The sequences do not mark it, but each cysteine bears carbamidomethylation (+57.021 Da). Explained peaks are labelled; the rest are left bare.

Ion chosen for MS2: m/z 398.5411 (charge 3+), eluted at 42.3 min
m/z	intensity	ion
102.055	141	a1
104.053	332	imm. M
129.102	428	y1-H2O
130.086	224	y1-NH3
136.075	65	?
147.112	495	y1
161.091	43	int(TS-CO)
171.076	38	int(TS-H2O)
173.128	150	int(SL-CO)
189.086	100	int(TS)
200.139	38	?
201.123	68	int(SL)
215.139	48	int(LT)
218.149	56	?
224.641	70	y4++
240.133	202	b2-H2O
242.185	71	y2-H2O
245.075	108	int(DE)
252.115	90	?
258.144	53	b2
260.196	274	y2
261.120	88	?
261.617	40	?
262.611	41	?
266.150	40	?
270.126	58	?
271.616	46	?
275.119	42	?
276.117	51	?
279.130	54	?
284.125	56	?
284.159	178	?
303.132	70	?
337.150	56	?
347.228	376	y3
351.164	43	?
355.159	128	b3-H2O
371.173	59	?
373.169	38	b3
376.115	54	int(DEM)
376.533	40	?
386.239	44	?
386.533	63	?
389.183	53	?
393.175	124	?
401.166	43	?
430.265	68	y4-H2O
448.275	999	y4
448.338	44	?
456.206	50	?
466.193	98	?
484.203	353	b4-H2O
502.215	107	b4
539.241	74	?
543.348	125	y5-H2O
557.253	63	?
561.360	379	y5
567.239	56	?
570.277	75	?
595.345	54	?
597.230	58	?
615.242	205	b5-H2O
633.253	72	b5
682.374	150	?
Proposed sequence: EKDEMLTSLK, probability 99%
Modified residues: none; Theoretical neutral mass: 1192.6009 Da

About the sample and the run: The sample comes from Marchantia polymorpha. Conditions of this sample: run type: fraction series; material: thallus with rhizoids; pooled conditions: Tak-1, Tak-2, Mpfer-1, Mpmri-1; extract: strong cation exchange fractionation; fraction: SCX fraction 6. The proteins were cleaved with trypsin. The measurements used Q Exactive Plus as the mass spectrometer and HCD for fragmentation.